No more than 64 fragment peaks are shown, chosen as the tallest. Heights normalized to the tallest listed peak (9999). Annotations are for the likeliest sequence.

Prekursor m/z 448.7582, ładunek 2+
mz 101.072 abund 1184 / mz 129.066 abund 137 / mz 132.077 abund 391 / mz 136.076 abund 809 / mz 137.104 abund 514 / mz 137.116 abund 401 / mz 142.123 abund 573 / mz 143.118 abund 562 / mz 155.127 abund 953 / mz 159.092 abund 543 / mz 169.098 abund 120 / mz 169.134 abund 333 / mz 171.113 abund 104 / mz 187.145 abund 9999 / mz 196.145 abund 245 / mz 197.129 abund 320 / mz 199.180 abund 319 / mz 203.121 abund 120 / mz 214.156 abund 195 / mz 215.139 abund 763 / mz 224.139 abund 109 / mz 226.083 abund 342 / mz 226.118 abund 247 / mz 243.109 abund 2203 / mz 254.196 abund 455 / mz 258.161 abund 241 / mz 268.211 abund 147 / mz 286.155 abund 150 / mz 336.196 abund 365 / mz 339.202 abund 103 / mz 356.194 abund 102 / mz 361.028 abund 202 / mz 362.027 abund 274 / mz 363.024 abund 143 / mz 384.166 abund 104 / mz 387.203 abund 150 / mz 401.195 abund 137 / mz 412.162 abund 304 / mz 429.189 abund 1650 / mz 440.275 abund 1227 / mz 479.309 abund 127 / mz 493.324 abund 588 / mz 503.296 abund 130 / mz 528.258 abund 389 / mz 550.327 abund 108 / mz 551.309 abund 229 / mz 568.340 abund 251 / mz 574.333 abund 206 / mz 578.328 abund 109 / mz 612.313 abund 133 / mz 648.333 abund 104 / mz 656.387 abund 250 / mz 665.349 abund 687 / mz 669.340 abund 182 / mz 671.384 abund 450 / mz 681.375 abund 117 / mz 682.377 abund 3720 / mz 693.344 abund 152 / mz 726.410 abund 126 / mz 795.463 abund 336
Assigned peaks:
- y(1), 155.127
- y(2), 254.196
- y(3), 440.275
- y(4), 568.340
- y(5), 682.377
- y(6), 795.463
- b(2), 215.139
- y(1)-H2O, 137.116
- y(4)-H2O, 550.327
- y(4)-NH3, 551.309
- y(5)-NH3, 665.349
- b(2)-H2O, 197.129
- a(2), 187.145
- int. NQ, 243.109
- int. WV-CO, 258.161
- int. WV, 286.155
- int. INQ, 356.194
- int. NQW, 429.189
- int. NQWV, 528.258
- imm Q, 101.072
- imm W, 159.092
Proposed sequence: TINQWVK(+8.01) [99%]
Mods: a heavy SILAC label on K7; Explained intensity: 73%; Bond coverage: 6 of 6; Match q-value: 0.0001; Taxon: Homo sapiens; Precursor neutral mass: 895.502 Da; Order not fixed by the main ion series: none

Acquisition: The sample was taken from Homo sapiens. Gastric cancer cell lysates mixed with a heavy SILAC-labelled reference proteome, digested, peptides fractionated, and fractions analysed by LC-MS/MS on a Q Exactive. Sample conditions: strain: MKN-74; material: cells; health: stomach cancer; fraction: fraction 7. Digestion was done with trypsin. These are HCD spectra acquired on Q Exactive.